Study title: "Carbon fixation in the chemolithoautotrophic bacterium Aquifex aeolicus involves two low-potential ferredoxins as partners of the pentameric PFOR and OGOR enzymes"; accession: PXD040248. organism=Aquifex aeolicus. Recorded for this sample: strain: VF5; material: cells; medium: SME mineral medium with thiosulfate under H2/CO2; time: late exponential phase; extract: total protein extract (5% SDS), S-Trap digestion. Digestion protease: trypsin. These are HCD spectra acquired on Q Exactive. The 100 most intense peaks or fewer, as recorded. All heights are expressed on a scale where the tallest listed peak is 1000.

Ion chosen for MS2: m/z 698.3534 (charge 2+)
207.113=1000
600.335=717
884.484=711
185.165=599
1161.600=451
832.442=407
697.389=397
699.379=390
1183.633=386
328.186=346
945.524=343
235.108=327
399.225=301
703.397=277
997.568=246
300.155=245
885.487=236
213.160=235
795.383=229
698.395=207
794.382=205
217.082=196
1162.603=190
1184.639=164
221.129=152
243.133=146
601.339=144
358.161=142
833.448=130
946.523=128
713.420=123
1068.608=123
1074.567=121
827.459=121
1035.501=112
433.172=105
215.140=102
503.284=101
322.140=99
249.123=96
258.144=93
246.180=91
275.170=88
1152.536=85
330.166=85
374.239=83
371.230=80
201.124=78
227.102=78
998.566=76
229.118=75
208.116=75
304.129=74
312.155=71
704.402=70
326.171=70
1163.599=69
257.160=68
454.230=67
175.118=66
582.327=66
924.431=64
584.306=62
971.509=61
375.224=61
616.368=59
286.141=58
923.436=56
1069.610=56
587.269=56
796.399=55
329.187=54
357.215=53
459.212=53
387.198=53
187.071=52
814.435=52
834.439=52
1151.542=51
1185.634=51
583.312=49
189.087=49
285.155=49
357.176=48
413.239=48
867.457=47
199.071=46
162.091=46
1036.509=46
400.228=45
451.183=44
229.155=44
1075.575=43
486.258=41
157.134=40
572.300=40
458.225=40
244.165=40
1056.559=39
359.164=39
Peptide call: SFSELESLQEVK
Confidence: 0.99
Other candidates: -
Modifications: none; Chemical formula: C61H98N14O23; Calculated mass: 1394.6929 Da; Precursor mass error: -0.5 ppm; Intensity explained: 34%; Source protein: ATPase dynein-related AAA domain-containing protein (aq_2011, O67811); Species: Aquifex aeolicus; Order not shown by the fragments: S1-F2, V11-K12
Annotated peaks: a2 at 207.113; a2 isotope at 208.116; y2-NH3 at 229.155; b2 at 235.108; y2 at 246.180; b3-H2O at 304.129; internal SEL-H2O at 312.155; b3 at 322.140; internal SEL at 330.166; internal QEV at 357.176; y3-H2O at 357.215; y3 at 375.224; b4-H2O at 433.172; b4 at 451.183; internal ESLQ at 458.225; internal SELE at 459.212; y4-NH3 at 486.258; y4 at 503.284; y10-H2O++ at 572.300; y5 at 616.368; y6 at 703.397; y6 isotope at 704.402; y7-H2O at 814.435; y7 at 832.442; y7 isotope at 833.448; y8 at 945.524; y8 isotope at 946.523; y9-H2O at 1056.559; y9 at 1074.567; y9 isotope at 1075.575; y10 at 1161.600; y10 isotope at 1162.603; y10 2nd isotope at 1163.599
Probable co-eluting peptide: VIDALGNLPEVQK [z=2] - b2 at 213.160; y2 at 275.170; b3 at 328.186; y3 at 374.239; b4 at 399.225; y5 at 600.335; y6 at 713.420; y7 at 827.459; y8 at 884.484; y9 at 997.568; y10 at 1068.608; y11 at 1183.633